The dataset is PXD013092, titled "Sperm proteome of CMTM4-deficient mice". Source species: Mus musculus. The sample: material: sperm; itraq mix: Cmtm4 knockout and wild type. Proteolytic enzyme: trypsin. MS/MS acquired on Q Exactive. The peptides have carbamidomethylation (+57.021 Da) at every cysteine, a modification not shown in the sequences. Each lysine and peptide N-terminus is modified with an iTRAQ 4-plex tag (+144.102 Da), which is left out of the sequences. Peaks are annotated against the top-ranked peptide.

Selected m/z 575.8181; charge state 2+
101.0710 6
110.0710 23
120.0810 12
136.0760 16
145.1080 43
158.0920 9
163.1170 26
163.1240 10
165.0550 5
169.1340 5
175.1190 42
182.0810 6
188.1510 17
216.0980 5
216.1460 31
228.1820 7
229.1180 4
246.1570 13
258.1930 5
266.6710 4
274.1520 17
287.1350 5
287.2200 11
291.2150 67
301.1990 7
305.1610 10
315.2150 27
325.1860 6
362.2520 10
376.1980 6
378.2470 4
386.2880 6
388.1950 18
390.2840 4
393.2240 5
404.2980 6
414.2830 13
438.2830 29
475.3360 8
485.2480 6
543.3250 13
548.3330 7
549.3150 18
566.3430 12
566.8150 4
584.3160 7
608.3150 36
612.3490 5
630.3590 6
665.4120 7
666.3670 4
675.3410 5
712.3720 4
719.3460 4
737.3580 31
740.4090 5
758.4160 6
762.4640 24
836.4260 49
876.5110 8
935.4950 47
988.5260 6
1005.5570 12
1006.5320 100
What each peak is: 175.1190: y(1) +R, 393.2240: y(3) +AF, 608.3150: y(5) +SQ, 737.3580: y(6) +E, 836.4260: y(7) +V, 935.4950: y(8) +V, 216.1460: b(1) +A, 315.2150: b(2) +V, 414.2830: b(3) +V, 543.3250: b(4) +E, 630.3590: b(5) +S, 758.4160: b(6) +Q, 158.0920: y(1)-NH3, 305.1610: y(2)-NH3, 376.1980: y(3)-NH3, 719.3460: y(6)-H2O, 612.3490: b(5)-H2O, 740.4090: b(6)-H2O, 188.1510: a(1), 287.2200: a(2), 386.2880: a(3), 566.8150: precursor-H2O^2+, 216.0980: internal-SQ, 229.1180: internal-VE, 287.1350: internal-SQA, 101.0710: Imm-Q, 120.0810: Imm-F, 145.1080: cleaved tag
Top hit: AVVESQAFR (99%)
Modified residues: only the fixed ones
Precursor mass error: -4.1 ppm
Matched intensity: 47%
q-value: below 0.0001
Protein: IQ domain-containing protein N (Iqcn, A0A1D5RMD1)
Location: 64-72
Species: Mus musculus
Measured neutral mass: 1149.622 Da